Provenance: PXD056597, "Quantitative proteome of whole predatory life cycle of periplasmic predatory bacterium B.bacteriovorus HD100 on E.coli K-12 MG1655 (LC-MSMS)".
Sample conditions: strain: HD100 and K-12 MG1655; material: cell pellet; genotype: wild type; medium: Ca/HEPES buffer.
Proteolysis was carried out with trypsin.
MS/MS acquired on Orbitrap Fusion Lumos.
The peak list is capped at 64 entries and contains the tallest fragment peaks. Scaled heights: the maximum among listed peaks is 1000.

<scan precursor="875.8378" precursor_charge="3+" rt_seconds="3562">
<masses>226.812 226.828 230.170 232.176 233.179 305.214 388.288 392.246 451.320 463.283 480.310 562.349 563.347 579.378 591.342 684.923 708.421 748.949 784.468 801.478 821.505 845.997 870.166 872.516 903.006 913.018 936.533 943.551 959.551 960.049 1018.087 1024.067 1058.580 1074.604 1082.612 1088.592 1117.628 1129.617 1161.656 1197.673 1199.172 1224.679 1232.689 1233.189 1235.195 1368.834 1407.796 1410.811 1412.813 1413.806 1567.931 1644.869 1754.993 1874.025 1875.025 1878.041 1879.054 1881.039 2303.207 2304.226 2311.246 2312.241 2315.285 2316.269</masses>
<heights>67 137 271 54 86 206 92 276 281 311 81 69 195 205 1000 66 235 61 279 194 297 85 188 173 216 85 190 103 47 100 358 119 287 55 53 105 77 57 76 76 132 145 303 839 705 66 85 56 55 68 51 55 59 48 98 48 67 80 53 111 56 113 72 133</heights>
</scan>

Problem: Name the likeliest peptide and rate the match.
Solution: [+304.2071]-SAQPLAADAQK[+304.2071]DIEQK[+304.2071] - confident

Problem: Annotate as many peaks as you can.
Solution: 305.214 is tag ion, 392.246 is b1, 451.320 is y1, 463.283 is b2, 562.349 is y2-NH3, 563.347 is a3, 579.378 is y2, 591.342 is b3, 684.923 is y6 2+, 708.421 is y3, 748.949 is y7 2+, 784.468 is y8 2+, 801.478 is b5, 821.505 is y4, 870.166 is precursor-NH3 3+, 872.516 is b6, 903.006 is b12 2+, 913.018 is y11 2+, 936.533 is y5, 943.551 is b7, 959.551 is b13 2+, 960.049 is b13 2+ 13C, 1018.087 is y13 2+, 1024.067 is b14 2+, 1058.580 is b8, 1117.628 is y15 2+, 1129.617 is b9, 1368.834 is y6, 1567.931 is y8